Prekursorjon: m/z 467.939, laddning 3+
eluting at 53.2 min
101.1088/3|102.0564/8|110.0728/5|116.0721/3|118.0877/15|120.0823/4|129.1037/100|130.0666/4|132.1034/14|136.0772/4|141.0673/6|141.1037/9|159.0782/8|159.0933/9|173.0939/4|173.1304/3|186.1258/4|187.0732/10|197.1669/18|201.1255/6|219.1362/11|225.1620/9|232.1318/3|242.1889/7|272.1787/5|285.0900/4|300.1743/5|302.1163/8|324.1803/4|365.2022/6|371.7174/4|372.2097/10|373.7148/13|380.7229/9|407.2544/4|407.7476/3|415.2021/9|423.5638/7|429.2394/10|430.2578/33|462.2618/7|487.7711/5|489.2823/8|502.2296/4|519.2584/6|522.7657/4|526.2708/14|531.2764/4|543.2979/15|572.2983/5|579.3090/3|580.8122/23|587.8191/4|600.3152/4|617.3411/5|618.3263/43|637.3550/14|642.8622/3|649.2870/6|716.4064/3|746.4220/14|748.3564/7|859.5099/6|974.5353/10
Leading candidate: KIWDLKERTNV
Assignment confidence: 99%
Competing matches: none
PTMs: none; Chemical formula: C63H104N18O18; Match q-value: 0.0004; Protein match: Pre-mRNA-processing factor 19 (PRPF19, Q9UMS4); Species: Homo sapiens; Measured neutral mass: 1400.795 Da; Order not fixed by the main ion series: R8-T9
Ion assignments: 618.3263 (y5), 430.2578 (y7++), 580.8122 (y9++), 118.0877 (y1), 543.2979 (b4), 526.2708 (b4-NH3), 746.4220 (y6), 637.3550 (y10++), 373.7148 (y6++), 974.5353 (y8), 415.2021 (internal-IWD), 225.1620 (b2-NH3), 159.0933 (Imm-W), 302.1163 (internal-WD), 102.0564 (Imm-E), 489.2823 (y4), 242.1889 (b2), 462.2618 (p-NH3+++), 365.2022 (y6-NH3++), 859.5099 (y7), 272.1787 (internal-IW-CO), 300.1743 (internal-IW), 572.2983 (y9-NH3++), 487.7711 (y8++), 600.3152 (y5-H2O), 642.8622 (b10++), 101.1088 (a1), 232.1318 (y2)

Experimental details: The sample originates from Homo sapiens. Recorded for this sample: strain: HAP1; material: cultured cells; extract: HLA class I immunopeptides (W6/32 immunoprecipitation). The workflow contained no protease digestion step. Instrument: Q Exactive HF (fragmentation by HCD).